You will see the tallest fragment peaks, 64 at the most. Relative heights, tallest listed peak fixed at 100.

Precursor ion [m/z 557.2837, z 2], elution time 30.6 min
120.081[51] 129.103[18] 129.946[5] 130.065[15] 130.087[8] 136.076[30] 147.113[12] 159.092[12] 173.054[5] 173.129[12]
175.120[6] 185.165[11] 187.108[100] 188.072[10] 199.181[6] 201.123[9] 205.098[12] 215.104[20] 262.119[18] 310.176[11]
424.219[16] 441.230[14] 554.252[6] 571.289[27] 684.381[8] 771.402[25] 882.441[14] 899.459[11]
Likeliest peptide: DVQSLFNYK
Estimated probability: 0.99
Modifications: none; Formula: C51H76N12O16; Calculated mass: 1112.5502 Da; Intensity explained: 82%; Backbone bonds with an ion: 7 of 8; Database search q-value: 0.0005; Residues the ladder does not order: D1-V2
Peak labels:
187.108  a2
120.081  imm. F
136.076  imm. Y
571.289  y4
771.402  y6
215.104  b2
262.119  internal FN
129.103  y1-H2O
424.219  y3
441.230  y7-H2O^2
882.441  y7-NH3
147.113  y1
173.129  internal SL-CO
899.459  y7
310.176  y2
201.123  internal SL
130.087  y1-NH3
684.381  y5

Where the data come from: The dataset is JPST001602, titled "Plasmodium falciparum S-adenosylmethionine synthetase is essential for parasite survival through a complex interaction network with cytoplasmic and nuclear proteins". Sample conditions: organism: Plasmodium falciparum; strain: NF54; extract: streptavidin pull-down of biotinylated proteins; method: nanoLC-MS/MS Orbitrap Exploris 480 DDA positive mode. The proteins had been digested by trypsin. Fragmentation = HCD.